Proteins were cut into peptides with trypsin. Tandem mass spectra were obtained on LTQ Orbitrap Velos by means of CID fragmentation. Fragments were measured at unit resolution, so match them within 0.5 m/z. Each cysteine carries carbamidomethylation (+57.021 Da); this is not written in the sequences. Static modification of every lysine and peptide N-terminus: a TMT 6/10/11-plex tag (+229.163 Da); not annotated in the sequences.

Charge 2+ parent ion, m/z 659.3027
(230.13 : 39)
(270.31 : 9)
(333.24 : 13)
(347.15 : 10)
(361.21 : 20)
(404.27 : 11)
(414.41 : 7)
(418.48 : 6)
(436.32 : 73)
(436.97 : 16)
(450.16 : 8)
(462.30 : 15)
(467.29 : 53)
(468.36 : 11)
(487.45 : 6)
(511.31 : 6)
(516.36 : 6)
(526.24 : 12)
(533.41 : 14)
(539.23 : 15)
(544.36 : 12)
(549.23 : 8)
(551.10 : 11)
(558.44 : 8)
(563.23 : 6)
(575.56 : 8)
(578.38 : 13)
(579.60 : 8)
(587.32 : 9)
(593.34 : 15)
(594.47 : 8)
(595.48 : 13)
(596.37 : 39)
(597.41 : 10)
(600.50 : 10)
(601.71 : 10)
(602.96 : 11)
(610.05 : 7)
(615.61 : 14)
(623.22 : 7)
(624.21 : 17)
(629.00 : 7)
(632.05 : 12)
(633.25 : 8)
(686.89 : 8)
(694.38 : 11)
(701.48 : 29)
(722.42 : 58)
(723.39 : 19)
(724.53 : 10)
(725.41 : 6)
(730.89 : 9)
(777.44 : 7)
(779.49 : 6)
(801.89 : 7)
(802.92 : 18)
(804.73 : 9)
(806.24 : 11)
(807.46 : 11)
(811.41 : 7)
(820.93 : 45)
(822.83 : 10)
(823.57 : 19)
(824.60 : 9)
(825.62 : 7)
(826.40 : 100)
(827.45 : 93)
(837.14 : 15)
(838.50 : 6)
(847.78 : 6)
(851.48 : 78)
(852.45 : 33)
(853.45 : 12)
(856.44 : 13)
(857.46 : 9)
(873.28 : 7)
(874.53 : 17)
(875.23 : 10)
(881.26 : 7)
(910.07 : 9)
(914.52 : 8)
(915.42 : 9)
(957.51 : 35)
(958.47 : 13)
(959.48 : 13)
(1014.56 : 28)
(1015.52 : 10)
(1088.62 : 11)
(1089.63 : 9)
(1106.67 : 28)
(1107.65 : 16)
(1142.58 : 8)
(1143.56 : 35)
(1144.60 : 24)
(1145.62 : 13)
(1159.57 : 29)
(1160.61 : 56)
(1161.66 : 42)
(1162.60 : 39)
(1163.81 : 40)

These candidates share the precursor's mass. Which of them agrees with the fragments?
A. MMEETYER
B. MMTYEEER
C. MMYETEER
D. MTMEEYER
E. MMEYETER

D, namely MTMEEYER.

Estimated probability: 99%
Assignments:
m/z 333.24: a1
m/z 361.21: b1
m/z 462.30: b2
m/z 467.29: y3
m/z 468.36: y3+i
m/z 578.38: y4-18
m/z 593.34: b3
m/z 594.47: b3+i
m/z 596.37: y4
m/z 597.41: y4+i
m/z 722.42: b4
m/z 723.39: b4+i
m/z 838.50: y6-18
m/z 851.48: b5
m/z 852.45: b5+i
m/z 856.44: y6
m/z 857.46: y6+i
m/z 957.51: y7
m/z 958.47: y7+i
m/z 1014.56: b6
m/z 1015.52: b6+i
m/z 1143.56: b7
m/z 1144.60: b7+i